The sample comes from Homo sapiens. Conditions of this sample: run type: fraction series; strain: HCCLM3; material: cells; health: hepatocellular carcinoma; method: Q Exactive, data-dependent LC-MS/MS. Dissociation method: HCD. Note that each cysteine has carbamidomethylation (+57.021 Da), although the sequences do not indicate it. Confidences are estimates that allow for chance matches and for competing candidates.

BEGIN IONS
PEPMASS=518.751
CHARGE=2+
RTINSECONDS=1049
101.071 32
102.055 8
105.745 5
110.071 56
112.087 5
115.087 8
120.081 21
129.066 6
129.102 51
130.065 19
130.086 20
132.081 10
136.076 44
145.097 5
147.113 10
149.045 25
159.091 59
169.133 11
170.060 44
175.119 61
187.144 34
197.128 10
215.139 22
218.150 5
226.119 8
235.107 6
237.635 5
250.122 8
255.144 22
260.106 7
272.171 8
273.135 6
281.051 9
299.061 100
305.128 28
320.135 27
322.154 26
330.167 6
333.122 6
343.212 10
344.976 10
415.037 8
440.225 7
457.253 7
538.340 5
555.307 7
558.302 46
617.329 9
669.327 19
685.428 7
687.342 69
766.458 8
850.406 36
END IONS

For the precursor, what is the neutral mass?
Taking the proton mass 1.00728 off the m/z and then multiplying by 2 gives 1035.487 Da.

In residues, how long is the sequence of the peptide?
It contains 8 residues.

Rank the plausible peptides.
WYETNAPR [0.90]

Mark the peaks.
175.119 y1
272.171 y2
343.212 y3
457.253 y4
558.302 y5
687.342 y6
850.406 y7
255.144 y2-NH3
440.225 y4-NH3
669.327 y6-H2O
322.154 a2
102.055 imm. E
112.087 imm. R-NH3
136.076 imm. Y
159.091 imm. W

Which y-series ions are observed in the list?
y1, y2, y3, y4, y5, y6 and y7.

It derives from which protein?
Keratin, type I cytoskeletal 20 (KRT20, P35900), residues 105 to 112.

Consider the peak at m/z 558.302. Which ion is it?
The annotation at m/z 558.302 is y5, which stands for the last 5 residues (TNAPR), charge 1+.